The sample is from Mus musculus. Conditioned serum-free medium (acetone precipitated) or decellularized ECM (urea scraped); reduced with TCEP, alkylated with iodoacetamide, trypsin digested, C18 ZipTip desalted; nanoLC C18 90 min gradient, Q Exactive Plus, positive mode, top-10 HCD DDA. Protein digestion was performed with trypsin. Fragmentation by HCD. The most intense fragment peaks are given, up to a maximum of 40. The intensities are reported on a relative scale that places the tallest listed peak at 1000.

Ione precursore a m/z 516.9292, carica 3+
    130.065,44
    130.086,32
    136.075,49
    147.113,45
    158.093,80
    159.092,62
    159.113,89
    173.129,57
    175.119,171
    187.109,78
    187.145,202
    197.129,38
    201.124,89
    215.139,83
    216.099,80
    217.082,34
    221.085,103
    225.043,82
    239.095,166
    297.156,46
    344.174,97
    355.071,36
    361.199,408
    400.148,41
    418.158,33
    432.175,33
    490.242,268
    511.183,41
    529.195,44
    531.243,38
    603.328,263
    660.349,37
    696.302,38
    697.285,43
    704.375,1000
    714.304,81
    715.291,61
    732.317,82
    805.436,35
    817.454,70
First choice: VSQTDNSITLEWR
Estimated probability: 0.99
Alternative assignments: -
Matched intensity: 81%; Bond coverage: 8 of 12
Fragment assignments:
  158.093 y1-NH3
  159.092 W immonium
  159.113 a2
  173.129 internal SI-CO
  175.119 y1
  187.109 b2
  187.145 internal IT-CO
  197.129 internal IT-H2O
  201.124 internal SI
  215.139 internal IT
  216.099 internal SQ
  217.082 internal TD
  297.156 b3-H2O
  344.174 y2-NH3
  361.199 y2
  418.158 internal TDNS
  432.175 internal SQTD
  490.242 y3
  531.243 b5
  603.328 y4
  704.375 y5
  714.304 b7-H2O
  715.291 b7-NH3
  732.317 b7
  817.454 y6